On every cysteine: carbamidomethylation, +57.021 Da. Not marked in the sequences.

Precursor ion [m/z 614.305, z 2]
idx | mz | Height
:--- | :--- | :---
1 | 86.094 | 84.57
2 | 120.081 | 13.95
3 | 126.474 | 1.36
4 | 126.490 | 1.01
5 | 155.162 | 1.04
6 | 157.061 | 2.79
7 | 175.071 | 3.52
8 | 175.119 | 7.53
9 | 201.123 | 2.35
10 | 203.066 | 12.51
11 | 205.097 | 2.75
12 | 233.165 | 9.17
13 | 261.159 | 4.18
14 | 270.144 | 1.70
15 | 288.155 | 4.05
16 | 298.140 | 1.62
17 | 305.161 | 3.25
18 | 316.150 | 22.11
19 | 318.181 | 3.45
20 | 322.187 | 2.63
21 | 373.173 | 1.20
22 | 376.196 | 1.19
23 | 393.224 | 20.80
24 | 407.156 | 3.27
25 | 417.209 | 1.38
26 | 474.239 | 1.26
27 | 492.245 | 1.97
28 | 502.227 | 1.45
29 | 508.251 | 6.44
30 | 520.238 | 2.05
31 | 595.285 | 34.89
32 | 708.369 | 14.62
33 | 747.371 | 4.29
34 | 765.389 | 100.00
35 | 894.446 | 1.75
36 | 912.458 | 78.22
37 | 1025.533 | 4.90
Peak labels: 175.119 = y1, 322.187 = y2, 393.224 = y3, 508.251 = y4, 595.285 = y5, 708.369 = y6, 765.389 = y7, 912.458 = y8, 1025.533 = y9, 203.066 = b2, 316.150 = b3, 520.238 = b5, 305.161 = y2-NH3, 376.196 = y3-NH3, 747.371 = y7-H2O, 894.446 = y8-H2O, 502.227 = b5-H2O, 175.071 = a2, 288.155 = a3, 492.245 = a5, 201.123 = int LS, 205.097 = int FG, 233.165 = int IF-CO, 261.159 = int IF, 318.181 = int IFG, 373.173 = int GLSD, 120.081 = imm(F)
Rank 1: SDIFGLSDAFR
Conf.: secure
Modifications: none | Theoretical neutral mass: 1226.5932 Da | Matched intensity: 79% | Bonds covered: 9 of 10 | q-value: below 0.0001 | Protein match: Fimbrin (SMACR_06170, A0A8S8ZRL9) | Organism: Sordaria macrospora | Order taken from the database: S1-D2

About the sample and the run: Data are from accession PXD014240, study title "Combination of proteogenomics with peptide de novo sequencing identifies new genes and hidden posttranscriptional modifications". Sample organism: Sordaria macrospora. Conditions of this sample: strain: R19027 (wild type); genotype: wild type; genome: PRJNA391581; material: mycelium; time: 7 days; medium: BMM liquid medium; method: trypsin digestion, pH 8. Protein digestion was performed with trypsin.